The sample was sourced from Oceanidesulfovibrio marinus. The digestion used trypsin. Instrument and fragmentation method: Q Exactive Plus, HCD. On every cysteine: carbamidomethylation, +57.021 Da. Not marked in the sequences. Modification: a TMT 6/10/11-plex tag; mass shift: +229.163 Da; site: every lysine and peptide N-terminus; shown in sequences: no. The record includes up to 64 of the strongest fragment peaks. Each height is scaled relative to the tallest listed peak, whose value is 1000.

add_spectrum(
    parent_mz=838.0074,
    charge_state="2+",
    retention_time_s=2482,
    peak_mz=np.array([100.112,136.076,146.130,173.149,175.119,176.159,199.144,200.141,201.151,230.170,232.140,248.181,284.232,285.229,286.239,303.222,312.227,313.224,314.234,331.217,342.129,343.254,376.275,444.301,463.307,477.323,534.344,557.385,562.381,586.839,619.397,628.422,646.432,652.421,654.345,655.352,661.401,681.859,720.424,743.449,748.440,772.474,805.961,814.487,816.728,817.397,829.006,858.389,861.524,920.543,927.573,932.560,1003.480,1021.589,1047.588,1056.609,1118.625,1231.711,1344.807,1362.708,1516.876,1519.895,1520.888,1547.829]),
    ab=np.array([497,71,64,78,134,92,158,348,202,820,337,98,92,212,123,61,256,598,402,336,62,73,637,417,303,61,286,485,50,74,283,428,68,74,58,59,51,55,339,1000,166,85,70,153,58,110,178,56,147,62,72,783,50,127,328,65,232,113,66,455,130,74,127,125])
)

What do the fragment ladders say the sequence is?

Charge 2+ and m/z 838.0074 put the neutral mass of the precursor at 1674.000 Da.

y fragments, read from the C-terminus, starting with one water and one proton (19.018):
y1 376.275: +357.257 = K(+229.16)
y2 463.307: +87.032 = S
y3 562.381: +99.074 = V
y4 619.397: +57.016 = G
y5 748.440: +129.043 = E
y6 861.524: +113.084 = L/I
y7 932.560: +71.036 = A
y8 1047.588: +115.028 = possibly D
y9 1118.625: +71.037 = A
y10 1231.711: +113.086 = L/I
Whole peptide (MH+) minus the last y ion: 443.30 = a mass that would fit L/I + T, after taking off the terminal +229.16

Take a proton (1.007) as the start and read the b series from the N-terminus:
b1 331.217: +330.210 = T with the terminal +229.16
b2 444.301: +113.084 = L/I
b3 557.385: +113.084 = L/I
b4 628.422: +71.037 = A
b5 743.449: +115.027 = possibly D
b6 814.487: +71.038 = A
b7 927.573: +113.086 = L/I
b8 1056.609: +129.036 = E

So far the sequence reads TLLA[115.027]ALEGVSK, with masses in place of the unread parts. Any L could be I.

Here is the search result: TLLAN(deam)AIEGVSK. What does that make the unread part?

N(deam) accounts for the 115.027 gap (calc. 115.027).
Peptide mass: 1673.997 Da (calculated).

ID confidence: 0.99
Peak labels: 230.170 [tag ion] | 303.222 [a1] | 331.217 [b1] | 376.275 [y1] | 444.301 [b2] | 463.307 [y2] | 557.385 [b3] | 562.381 [y3] | 619.397 [y4] | 628.422 [b4] | 743.449 [b5] | 748.440 [y5] | 814.487 [b6] | 829.006 [precursor-18^2] | 861.524 [y6] | 927.573 [b7] | 932.560 [y7] | 1047.588 [y8] | 1056.609 [b8] | 1118.625 [y9] | 1231.711 [y10]